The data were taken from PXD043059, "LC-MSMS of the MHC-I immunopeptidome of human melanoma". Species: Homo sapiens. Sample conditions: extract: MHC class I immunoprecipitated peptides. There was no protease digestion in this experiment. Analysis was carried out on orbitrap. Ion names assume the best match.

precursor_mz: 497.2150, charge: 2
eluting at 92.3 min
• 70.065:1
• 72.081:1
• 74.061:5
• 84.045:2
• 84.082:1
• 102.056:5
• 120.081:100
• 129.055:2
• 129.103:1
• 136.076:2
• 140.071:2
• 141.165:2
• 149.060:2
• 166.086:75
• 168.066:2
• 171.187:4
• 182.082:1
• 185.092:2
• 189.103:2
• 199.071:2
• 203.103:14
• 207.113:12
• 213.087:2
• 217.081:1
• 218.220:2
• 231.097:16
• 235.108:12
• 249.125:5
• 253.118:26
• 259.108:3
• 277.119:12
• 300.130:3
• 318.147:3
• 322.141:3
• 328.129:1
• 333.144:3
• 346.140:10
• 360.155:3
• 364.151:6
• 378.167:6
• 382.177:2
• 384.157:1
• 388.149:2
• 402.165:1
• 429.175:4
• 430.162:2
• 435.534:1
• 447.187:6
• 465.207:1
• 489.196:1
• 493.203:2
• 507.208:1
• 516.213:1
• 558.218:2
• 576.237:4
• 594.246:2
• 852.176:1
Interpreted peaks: a1 74.06; imm(E-H2O) 84.05; imm(E) 102.06; imm(F) 120.08; y1 166.09; internal ES-H2O 199.07; a2 203.10; b2-H2O 213.09; internal ES 217.08; b2 231.10; y2-H2O 235.11; internal EF-CO 249.13; y2 253.12; internal EF-H2O 259.11; internal EF 277.12; internal SFS 322.14; internal FES-H2O 346.14; b3-H2O 360.16; internal FES 364.15; b3 378.17; y3-H2O 382.18; b4-H2O 489.20; b4 507.21; b5-H2O 576.24; b5 594.25
Proposed peptide: TEFESFSF
Assignment confidence: 0.99
Modified residues: none
Molecular formula: C47H60N8O16
Precursor error: +2.7 ppm
Share of listed intensity explained: 81%
Source protein: Caspase-3 (CASP3, P42574)
Precursor neutral mass: 992.415 Da
Order not shown by the fragments: T1-E2